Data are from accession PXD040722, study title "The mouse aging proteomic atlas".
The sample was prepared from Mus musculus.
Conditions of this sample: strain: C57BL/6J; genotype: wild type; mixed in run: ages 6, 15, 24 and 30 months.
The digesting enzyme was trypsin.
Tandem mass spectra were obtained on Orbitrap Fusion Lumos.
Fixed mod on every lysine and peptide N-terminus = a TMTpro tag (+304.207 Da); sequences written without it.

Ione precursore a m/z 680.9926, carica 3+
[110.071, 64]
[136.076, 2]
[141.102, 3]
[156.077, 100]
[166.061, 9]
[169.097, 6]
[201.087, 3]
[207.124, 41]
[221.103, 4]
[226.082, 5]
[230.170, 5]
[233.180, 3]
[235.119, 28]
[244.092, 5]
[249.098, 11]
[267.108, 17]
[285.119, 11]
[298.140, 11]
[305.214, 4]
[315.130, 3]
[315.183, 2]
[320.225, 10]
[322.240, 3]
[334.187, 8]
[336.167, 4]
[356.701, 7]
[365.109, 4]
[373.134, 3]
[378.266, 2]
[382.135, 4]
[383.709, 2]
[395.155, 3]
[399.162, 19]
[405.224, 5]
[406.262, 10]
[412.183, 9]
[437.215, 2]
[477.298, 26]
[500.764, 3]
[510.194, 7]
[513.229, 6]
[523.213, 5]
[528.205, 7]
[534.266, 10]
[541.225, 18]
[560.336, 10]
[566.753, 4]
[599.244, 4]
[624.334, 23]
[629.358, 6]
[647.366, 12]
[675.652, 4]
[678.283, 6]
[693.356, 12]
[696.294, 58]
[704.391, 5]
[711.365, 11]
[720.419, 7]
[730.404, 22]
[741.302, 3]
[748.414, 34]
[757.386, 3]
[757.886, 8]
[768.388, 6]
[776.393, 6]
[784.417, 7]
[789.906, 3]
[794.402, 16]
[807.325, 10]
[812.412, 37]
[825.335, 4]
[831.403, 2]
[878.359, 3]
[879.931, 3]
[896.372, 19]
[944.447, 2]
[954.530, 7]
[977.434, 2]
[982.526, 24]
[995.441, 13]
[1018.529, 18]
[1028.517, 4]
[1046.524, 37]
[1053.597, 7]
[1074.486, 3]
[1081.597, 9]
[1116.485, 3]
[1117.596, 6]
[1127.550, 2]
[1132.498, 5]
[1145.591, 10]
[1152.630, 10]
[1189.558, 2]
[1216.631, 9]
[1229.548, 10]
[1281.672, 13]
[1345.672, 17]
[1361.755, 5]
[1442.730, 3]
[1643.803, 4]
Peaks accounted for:
- imm. H, 110.07
- internal-PA-CO, 141.10
- y1, 156.08
- internal-PA, 169.10
- internal-AE, 201.09
- internal-PH-CO, 207.12
- internal-EN-H2O, 226.08
- internal-PH, 235.12
- internal-EN, 244.09
- y2-H2O, 267.11
- y2, 285.12
- internal-AEP, 298.14
- tag ion, 305.21
- internal-AEN, 315.13
- internal-PHV, 334.19
- internal-TPH, 336.17
- internal-ENE, 373.13
- a1, 378.27
- y3-NH3, 382.14
- y3, 399.16
- internal-PHVA, 405.22
- b1, 406.26
- internal-PAEN, 412.18
- internal-HVAE, 437.22
- b2, 477.30
- y4-H2O, 510.19
- y4, 528.21
- internal-PHVAE, 534.27
- internal-PAENE, 541.23
- b3-CH4SO, 560.34
- y10^2, 566.75
- y5, 599.24
- b3, 624.33
- b4-CH4SO, 647.37
- y6-H2O, 678.28
- b4-H2O, 693.36
- y6, 696.29
- b4, 711.37
- b5-CH4SO, 748.41
- b12^2, 757.39
- a5, 784.42
- b5-H2O, 794.40
- y7-H2O, 807.33
- b5, 812.41
- y7, 825.34
- y8-H2O, 878.36
- y8, 896.37
- y9-H2O, 977.43
- b7-CH4SO, 982.53
- y9, 995.44
- a7, 1018.53
- b7-H2O, 1028.52
- b7, 1046.52
- b8-CH4SO, 1081.60
- a8, 1117.60
- y10, 1132.50
- b8, 1145.59
- b9-CH4SO, 1152.63
- b9, 1216.63
- y11, 1229.55
- b10-CH4SO, 1281.67
- b10, 1345.67
- b11, 1442.73
Sequences that fit:
1. TAM[Oxidation]STPHVAEPAENEH | 99%
PTMs: oxidation on M3; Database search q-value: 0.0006; Protein's organism: Mus musculus; Measured neutral mass: 2039.956 Da